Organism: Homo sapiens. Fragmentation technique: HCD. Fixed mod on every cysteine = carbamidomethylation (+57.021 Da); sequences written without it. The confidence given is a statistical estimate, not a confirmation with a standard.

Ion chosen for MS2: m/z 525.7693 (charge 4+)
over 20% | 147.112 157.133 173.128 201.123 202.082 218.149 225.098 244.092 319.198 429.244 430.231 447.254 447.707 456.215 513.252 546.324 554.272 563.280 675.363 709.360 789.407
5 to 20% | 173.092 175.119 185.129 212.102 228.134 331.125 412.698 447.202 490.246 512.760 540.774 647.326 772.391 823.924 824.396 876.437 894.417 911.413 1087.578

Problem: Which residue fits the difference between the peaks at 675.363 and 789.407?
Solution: The step is 114.044; asparagine (N) has residue mass 114.043 and matches it.

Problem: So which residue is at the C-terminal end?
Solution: That is lysine (K).

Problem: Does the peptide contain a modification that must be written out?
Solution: The answer is no.

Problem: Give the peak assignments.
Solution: 147.112 [y(1)], 173.092 [internal TA], 201.123 [y(2)-NH3], 202.082 [internal SN], 218.149 [y(2)], 225.098 [b(2)], 228.134 [internal VQ], 244.092 [internal QD], 319.198 [y(3)], 331.125 [internal QDS], 412.698 [b(7)^2], 429.244 [y(4)-H2O], 430.231 [y(4)-NH3], 447.202 [b(8)-H2O^2], 447.254 [y(4)], 447.707 [b(8)-NH3^2], 456.215 [b(8)^2], 512.760 [b(9)^2], 546.324 [y(5)], 554.272 [b(10)-H2O^2], 563.280 [b(10)^2], 647.326 [b(12)-H2O^2], 675.363 [y(6)], 709.360 [b(6)], 772.391 [y(7)-NH3], 789.407 [y(7)], 824.396 [b(7)], 876.437 [y(8)], 911.413 [b(8)]

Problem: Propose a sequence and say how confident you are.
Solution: SHKDIQDSLTVSNEVQTAK, 0.99

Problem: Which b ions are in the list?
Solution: b2, b6, b7, b8, b9 and b10.

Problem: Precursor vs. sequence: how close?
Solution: From the calculated m/z, 525.7696, an error of -0.7 ppm follows.